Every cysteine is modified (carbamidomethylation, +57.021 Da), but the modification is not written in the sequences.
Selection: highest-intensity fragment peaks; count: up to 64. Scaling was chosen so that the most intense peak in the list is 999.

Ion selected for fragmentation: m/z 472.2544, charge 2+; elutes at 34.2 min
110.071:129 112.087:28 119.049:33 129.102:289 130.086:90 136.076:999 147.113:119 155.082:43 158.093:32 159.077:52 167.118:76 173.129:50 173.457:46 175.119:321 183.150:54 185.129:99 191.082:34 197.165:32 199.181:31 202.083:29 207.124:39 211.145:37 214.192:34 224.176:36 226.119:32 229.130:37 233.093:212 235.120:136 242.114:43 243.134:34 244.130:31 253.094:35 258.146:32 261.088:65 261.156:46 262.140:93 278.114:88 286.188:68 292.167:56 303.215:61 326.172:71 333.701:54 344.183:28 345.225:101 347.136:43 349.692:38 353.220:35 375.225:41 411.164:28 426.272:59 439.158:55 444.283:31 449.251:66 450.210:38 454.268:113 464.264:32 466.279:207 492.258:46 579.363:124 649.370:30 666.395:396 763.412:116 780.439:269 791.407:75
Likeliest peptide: YNSLYKR, probability 99%
Mods: none
Formula: C43H66N12O12
Precursor error: +2.0 ppm
Intensity explained: 52%
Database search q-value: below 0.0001
Protein: uroporphyrinogen-III C-methyltransferase (cobA, D5RAQ2)
Residues: 386-392
Taxon: Fusobacterium nucleatum
Residues whose order the peaks leave open: none
Labelled peaks:
- 112.09: imm. R-NH3
- 136.08: imm. Y
- 158.09: y1-NH3
- 175.12: y1
- 202.08: internal-NS
- 261.09: b2-NH3
- 278.11: b2
- 286.19: y2-NH3
- 292.17: internal-YK
- 303.22: y2
- 333.70: y5²⁺
- 347.14: b3-H2O
- 449.25: y3-NH3
- 466.28: y3
- 579.36: y4
- 649.37: y5-NH3
- 666.40: y5
- 763.41: y6-NH3
- 780.44: y6

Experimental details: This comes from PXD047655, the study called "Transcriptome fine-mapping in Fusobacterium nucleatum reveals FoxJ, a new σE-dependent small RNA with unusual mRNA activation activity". The sample is from Fusobacterium nucleatum subsp. nucleatum ATCC 23726. Experimental condition: strain: ATCC 23726; material: cells; genome: NZ_CP028109.1. The sample was digested using trypsin. Instrument: Orbitrap Fusion; fragmentation: HCD.